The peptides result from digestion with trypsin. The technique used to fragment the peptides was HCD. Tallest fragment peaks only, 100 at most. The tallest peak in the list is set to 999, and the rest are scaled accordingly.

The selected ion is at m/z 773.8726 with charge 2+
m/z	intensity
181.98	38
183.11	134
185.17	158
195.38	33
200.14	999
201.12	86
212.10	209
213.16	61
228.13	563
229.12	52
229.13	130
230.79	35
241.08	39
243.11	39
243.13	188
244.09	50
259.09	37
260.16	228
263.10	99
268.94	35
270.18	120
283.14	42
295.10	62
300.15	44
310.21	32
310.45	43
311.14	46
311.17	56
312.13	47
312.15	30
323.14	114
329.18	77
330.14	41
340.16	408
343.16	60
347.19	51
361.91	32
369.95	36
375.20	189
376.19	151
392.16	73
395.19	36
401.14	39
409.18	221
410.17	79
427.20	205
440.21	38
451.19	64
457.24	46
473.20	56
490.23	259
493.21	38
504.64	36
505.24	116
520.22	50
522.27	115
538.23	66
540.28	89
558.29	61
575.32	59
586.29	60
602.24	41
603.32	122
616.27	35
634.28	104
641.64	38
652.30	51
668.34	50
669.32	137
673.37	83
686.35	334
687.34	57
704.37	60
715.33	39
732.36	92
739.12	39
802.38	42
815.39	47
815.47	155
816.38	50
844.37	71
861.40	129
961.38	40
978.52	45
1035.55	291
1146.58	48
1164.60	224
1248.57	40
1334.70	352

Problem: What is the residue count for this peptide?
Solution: It has 13 residues.

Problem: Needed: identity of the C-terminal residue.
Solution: Glutamine [Q].

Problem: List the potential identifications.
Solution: NIFDLEEPNQSLQ
How sure: 0.99

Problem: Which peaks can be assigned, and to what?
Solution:
mz,ion
200.14,a2
228.13,b2
243.13,y2-17
260.16,y2
312.13,internal NQS-18
329.18,y3-18
330.14,internal NQS
340.16,internal PNQ
347.19,y3
375.20,b3
376.19,internal IFD
427.20,internal PNQS
457.24,y4-18
473.20,b4-17
490.23,b4
540.28,internal PNQSL
575.32,a5
586.29,b5-17
603.32,b5
668.34,y6-18
669.32,y6-17
686.35,y6
704.37,a6
715.33,b6-17
732.36,b6
815.39,y7
844.37,b7-17
861.40,b7

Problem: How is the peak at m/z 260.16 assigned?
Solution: m/z 260.16: y2, the last 2 residues (LQ), charge 1+.

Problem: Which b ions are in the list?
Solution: b2, b3, b4, b5, b6 and b7.